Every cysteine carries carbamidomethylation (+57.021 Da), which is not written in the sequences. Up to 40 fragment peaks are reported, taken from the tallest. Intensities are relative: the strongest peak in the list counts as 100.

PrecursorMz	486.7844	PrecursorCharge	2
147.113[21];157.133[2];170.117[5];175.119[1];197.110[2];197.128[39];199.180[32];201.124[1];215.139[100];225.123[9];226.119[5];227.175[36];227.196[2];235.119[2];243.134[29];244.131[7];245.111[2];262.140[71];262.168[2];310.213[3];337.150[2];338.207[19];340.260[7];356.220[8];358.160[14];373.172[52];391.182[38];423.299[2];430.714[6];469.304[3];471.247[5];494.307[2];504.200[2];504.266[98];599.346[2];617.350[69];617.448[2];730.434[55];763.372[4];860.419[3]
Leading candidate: EILLLEDK
How sure: 99%
Chemical formula: C44H77N9O15
Explained intensity: 88%
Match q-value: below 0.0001
Protein's organism: Bdellovibrio bacteriovorus
Observed mass: 971.554 Da
Annotated peaks: 147.113 y1+; 262.140 y2+; 391.182 y3+; 504.266 y4+; 617.350 y5+; 730.434 y6+; 243.134 b2+; 356.220 b3+; 469.304 b4+; 244.131 y2-H2O+; 245.111 y2-NH3+; 373.172 y3-H2O+; 225.123 b2-H2O+; 338.207 b3-H2O+; 215.139 a2+; 199.180 internal-IL-CO; 227.175 internal-IL; 340.260 internal-ILL; 358.160 internal-LED; 471.247 internal-LLED

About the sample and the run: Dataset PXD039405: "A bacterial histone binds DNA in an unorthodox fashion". The sample: organism: Bdellovibrio bacteriovorus; material: cells; extract: whole cell extract; method: Q Exactive, HCD, 120 min gradient. Cleavage enzyme: trypsin. Ion dissociation was performed by HCD.